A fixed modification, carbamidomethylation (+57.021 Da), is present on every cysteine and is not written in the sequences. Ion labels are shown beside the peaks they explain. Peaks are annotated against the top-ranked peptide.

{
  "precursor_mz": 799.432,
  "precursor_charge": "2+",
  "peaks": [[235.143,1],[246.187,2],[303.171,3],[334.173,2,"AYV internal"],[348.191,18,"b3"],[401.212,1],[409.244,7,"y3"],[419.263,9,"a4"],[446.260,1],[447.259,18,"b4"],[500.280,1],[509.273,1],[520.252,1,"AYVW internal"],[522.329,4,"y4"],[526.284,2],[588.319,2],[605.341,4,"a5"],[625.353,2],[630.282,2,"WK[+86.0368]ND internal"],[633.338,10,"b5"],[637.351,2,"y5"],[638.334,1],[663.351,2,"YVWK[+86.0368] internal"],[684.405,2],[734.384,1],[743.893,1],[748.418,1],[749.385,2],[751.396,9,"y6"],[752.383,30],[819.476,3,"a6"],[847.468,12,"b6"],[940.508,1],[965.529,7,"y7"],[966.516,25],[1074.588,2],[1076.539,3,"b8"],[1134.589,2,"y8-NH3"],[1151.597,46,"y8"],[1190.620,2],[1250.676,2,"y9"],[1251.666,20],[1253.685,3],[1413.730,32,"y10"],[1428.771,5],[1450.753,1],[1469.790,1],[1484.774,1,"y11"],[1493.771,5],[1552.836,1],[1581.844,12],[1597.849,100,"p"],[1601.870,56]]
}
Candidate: LAYVWK[+86.0368]NDIYVK
Confidence in the match: 90%
Modified residues: hydroxyisobutyrylation on K6 | Cleavages seen: 9 of 11 | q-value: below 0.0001 | Protein match: Dipeptidyl peptidase 4 (Dpp4, P28843) | Protein positions: 158-169 | Taxon: Mus musculus | Residues the ladder does not order: Y10-K12

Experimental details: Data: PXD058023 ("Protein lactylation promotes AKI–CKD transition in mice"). Sampled organism(s): Mus musculus. Recorded for this sample: material: kidney. Peptides were generated by digestion with trypsin. Instrument = timsTOF Pro. The software merged each recognised isotope cluster into one peak at charge 1.